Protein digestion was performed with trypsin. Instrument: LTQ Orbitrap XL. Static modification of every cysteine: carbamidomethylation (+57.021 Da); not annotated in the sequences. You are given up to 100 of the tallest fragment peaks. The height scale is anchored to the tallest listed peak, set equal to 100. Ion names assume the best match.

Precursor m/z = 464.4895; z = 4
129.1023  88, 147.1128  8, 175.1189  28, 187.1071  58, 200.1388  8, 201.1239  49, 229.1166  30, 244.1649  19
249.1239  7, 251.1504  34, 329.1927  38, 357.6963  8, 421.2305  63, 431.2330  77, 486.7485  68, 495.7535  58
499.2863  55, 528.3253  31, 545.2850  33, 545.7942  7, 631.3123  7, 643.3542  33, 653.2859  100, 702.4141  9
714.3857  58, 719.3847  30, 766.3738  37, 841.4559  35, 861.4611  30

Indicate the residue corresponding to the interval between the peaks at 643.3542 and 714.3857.
They sit 71.0315 apart, and that matches alanine (A) (residue mass 71.0371).

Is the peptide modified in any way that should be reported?
No, there is none to report.

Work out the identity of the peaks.
653.2859 is b6; 431.2330 is y8 2+; 486.7485 is y9-H2O 2+; 495.7535 is y9 2+; 714.3857 is y7; 201.1239 is int VE-CO; 329.1927 is y3; 766.3738 is b7; 251.1504 is b2; 545.2850 is y10 2+; 643.3542 is y6; 528.3253 is y5; 861.4611 is y8; 229.1166 is int VE; 175.1189 is y1; 357.6963 is y7 2+; 200.1388 is int AK

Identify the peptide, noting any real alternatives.
HLESEGLVEFADAKGPR 0.99

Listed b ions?
b2, b6 and b7.

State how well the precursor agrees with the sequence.
The error is +0.9 ppm, given a calculated m/z of 464.4891.

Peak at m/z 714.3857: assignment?
The ion y7 accounts for m/z 714.3857: the last 7 residues (ADAKGPR), charge 1+.

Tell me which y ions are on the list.
y1, y3, y5, y6, y7, y8, y9 and y10.